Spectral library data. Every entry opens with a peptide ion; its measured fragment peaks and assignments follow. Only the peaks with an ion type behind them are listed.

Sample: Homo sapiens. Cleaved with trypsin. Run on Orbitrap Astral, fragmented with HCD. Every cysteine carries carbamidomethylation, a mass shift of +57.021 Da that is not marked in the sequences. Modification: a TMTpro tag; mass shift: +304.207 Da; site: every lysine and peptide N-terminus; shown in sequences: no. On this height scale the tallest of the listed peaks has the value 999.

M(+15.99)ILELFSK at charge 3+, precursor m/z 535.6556
120.081 [990] imm F
243.132 [103] internal-LE
451.318 [595] y(1)
452.248 [377] b(1)
529.653 [247] p-H2O(3+)
538.354 [999] y(2)
565.330 [872] b(2)
614.419 [181] b(3)-CH4SO
667.412 [135] y(3)-H2O
685.417 [400] y(3)
743.464 [594] b(4)-CH4SO
798.503 [213] y(4)
807.458 [332] b(4)
1067.613 [105] b(6)
Probability: 99%

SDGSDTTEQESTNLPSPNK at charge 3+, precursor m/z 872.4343
230.114 [71] internal-EQ-CO
258.110 [239] internal-EQ
305.214 [77] whole tag
331.709 [482] y(3)(2+)
423.753 [127] y(5)(2+)
432.169 [92] internal-ESTN
565.364 [143] y(2)
651.322 [62] b(4)
662.412 [606] y(3)
748.345 [59] b(5)-H2O
749.445 [259] y(4)
766.352 [227] b(5)
828.491 [66] y(5)-H2O
846.500 [999] y(5)
866.744 [152] p-NH3(3+)
867.398 [234] b(6)
968.432 [233] b(7)
1097.495 [326] b(8)
1225.555 [169] b(9)
Probability: 99%

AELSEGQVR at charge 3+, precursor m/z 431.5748
112.087 [15] imm R-NH3
158.092 [45] y(1)-NH3
173.129 [17] internal-LS-CO
175.118 [209] y(1)
183.112 [47] internal-LS-H2O
186.087 [73] internal-GQ
189.087 [74] internal-SE-CO
193.112 [12] y(3)-NH3(2+)
199.072 [40] internal-SE-H2O
201.124 [12] internal-LS
217.082 [91] internal-SE
257.161 [95] y(2)-NH3
274.102 [19] internal-SEG
274.188 [61] y(2)
285.156 [19] internal-GQV
297.119 [39] internal-EGQ-H2O
305.213 [55] whole tag
315.132 [25] internal-EGQ
348.255 [71] a(1)
376.252 [399] b(1)
385.218 [34] y(3)-NH3
402.161 [23] internal-SEGQ
402.247 [58] y(3)
442.241 [62] y(4)-NH3
459.267 [756] y(4)
477.298 [142] a(2)
505.294 [999] b(2)
570.297 [80] y(5)-H2O
588.309 [350] y(5)
590.388 [55] a(3)
600.370 [12] b(3)-H2O
618.377 [338] b(3)
657.331 [47] y(6)-H2O
658.317 [22] y(6)-NH3
675.340 [394] y(6)
687.396 [127] b(4)-H2O
705.409 [118] b(4)
Probability: 99%

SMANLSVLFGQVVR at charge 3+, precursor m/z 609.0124
120.081 [587] imm F
502.798 [222] y(9)(2+)
523.294 [245] b(2)
558.335 [170] y(5)
594.329 [168] b(3)
705.411 [404] y(6)
708.368 [999] b(4)
818.486 [245] y(7)
890.467 [347] b(6)-H2O
Probability: 98%

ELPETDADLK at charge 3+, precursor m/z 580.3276
189.087 [53] internal-TD-CO
217.083 [73] internal-TD
227.101 [109] internal-PE
305.213 [111] whole tag
434.255 [356] b(1)
451.319 [785] y(1)
529.336 [174] b(2)-H2O
547.339 [999] b(2)
564.405 [231] y(2)
629.237 [58] internal-PETDAD
679.430 [268] y(3)
773.434 [358] b(4)
874.487 [64] b(5)
Probability: 99%